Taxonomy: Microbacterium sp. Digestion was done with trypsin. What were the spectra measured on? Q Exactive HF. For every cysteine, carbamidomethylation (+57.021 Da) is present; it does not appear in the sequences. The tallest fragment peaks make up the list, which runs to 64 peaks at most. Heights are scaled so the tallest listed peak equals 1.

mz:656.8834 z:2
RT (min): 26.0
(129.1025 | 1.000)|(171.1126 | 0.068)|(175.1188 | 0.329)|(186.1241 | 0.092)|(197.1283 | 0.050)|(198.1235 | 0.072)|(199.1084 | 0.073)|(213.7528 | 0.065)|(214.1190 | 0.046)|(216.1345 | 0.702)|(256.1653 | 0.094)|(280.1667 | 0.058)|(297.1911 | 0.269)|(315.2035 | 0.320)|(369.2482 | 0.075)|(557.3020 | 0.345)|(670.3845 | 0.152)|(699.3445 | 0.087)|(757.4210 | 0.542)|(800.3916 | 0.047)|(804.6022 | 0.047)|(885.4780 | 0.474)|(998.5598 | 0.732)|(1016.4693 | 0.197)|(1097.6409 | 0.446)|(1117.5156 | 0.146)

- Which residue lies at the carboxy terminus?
  Arginine, i.e. R.

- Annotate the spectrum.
  175.1188: y1; 557.3020: y5; 670.3845: y6; 757.4210: y7; 885.4780: y8; 998.5598: y9; 1097.6409: y10; 216.1345: b2; 315.2035: b3; 198.1235: b2-H2O; 199.1084: b2-NH3; 297.1911: b3-H2O

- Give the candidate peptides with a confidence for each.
  SKVLQSLPVGER
Posterior probability: 99%
Another precursor seems to contribute: VPTSETPYTYR/2 at m/z 657.32, with 197.1283: b2; 699.3445: y5; 800.3916: y6; 1016.4693: y8; 1117.5156: y9